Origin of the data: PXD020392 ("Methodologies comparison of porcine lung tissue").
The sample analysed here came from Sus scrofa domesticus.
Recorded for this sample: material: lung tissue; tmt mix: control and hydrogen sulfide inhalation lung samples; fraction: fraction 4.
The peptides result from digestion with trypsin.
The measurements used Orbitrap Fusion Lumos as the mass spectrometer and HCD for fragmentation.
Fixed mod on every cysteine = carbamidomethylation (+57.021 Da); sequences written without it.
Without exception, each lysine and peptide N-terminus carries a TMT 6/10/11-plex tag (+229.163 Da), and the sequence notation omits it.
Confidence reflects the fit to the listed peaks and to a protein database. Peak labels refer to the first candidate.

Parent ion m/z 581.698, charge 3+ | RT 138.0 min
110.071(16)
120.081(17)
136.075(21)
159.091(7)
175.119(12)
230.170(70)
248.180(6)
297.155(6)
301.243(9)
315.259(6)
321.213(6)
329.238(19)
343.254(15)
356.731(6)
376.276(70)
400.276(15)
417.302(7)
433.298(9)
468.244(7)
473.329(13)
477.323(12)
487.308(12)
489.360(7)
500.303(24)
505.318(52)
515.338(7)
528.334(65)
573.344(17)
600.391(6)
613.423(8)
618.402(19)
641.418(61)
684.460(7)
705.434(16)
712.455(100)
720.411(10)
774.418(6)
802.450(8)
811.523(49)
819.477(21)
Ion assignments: y(1)+ 376.28, y(2)+ 505.32, y(3)+ 618.40, y(4)+ 705.43, y(5)+ 819.48, b(1)+ 329.24, b(2)+ 400.28, b(3)+ 528.33, b(4)+ 641.42, b(5)+ 712.46, b(6)+ 811.52, y(2)-H2O+ 487.31, y(3)-H2O+ 600.39, y(5)-NH3+ 802.45, a(1)+ 301.24, a(4)+ 613.42, a(5)+ 684.46, intact tag 230.17
Possible identities:
#1 VAQLAVINSLEK (firm, 99%)
Mods: only the fixed ones | Elemental formula: C73[13C]8H141N17[15N]2O22 | Precursor neutral mass: 1742.072 Da | Residues the ladder does not order: none